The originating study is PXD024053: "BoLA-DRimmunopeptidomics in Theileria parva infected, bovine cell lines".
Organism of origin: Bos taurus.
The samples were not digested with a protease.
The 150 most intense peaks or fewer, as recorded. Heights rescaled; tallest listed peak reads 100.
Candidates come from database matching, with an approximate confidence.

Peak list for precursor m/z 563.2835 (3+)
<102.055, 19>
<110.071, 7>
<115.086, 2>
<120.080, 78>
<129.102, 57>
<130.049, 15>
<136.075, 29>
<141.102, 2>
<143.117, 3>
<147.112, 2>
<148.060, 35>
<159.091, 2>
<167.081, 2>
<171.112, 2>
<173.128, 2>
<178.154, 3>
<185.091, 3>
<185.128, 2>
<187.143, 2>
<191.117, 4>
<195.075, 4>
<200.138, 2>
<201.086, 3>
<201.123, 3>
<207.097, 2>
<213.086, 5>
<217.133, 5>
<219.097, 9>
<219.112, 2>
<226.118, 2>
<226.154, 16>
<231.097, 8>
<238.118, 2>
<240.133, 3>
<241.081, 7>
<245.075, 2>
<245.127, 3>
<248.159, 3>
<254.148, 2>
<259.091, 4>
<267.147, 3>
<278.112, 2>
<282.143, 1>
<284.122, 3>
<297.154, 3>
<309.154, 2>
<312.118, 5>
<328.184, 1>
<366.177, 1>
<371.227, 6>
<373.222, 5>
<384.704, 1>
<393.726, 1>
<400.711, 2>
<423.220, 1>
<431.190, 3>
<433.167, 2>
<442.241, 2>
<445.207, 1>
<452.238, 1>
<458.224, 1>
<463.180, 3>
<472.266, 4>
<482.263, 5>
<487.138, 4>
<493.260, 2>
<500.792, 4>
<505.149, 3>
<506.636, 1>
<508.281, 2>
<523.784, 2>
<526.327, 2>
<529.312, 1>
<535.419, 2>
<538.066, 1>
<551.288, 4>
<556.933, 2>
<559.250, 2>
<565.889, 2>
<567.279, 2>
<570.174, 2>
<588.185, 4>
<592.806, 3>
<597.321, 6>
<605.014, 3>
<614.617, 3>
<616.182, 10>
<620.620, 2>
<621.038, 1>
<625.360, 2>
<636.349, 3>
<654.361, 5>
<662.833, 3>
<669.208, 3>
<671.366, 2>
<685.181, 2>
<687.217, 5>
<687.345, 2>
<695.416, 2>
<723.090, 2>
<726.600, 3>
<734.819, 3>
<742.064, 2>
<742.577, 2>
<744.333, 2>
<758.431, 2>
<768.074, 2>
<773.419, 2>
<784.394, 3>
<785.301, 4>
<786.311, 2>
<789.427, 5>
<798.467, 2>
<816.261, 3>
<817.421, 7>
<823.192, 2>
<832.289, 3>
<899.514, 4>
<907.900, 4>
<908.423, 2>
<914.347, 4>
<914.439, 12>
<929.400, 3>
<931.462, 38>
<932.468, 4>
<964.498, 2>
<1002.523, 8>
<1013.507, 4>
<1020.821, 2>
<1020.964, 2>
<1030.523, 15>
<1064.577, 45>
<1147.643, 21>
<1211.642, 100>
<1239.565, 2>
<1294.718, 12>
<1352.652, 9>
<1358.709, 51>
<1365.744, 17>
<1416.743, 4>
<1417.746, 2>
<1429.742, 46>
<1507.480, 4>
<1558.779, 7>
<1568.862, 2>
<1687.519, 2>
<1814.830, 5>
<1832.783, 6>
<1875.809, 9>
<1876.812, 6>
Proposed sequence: EEAFFTLARDIM[Oxidation]TK, secure
Share of listed intensity explained: 50%; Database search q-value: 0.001; Protein: Ras-related protein Rab-8B (RAB8B, Q2HJI8); Taxon: Bos taurus
Fragment matches:
102.055  a1+
120.080  imm(F)
129.102  y1-H2O+
147.112  y1+
185.128  internal-LA
191.117  internal-AF-CO
201.086  internal-EA
219.112  internal-AF
231.097  a2+
241.081  b2-H2O+
248.159  y2+
259.091  b2+
312.118  b3-H2O+
366.177  internal-AFF
482.263  y8++
508.281  y4+
523.784  y9-H2O++
597.321  y10-H2O++
1064.577  y9+
1147.643  y10-CH4SO+
1211.642  y10+
1294.718  y11-CH4SO+
1358.709  y11+
1365.744  y12-CH4SO+
1429.742  y12+
1558.779  y13+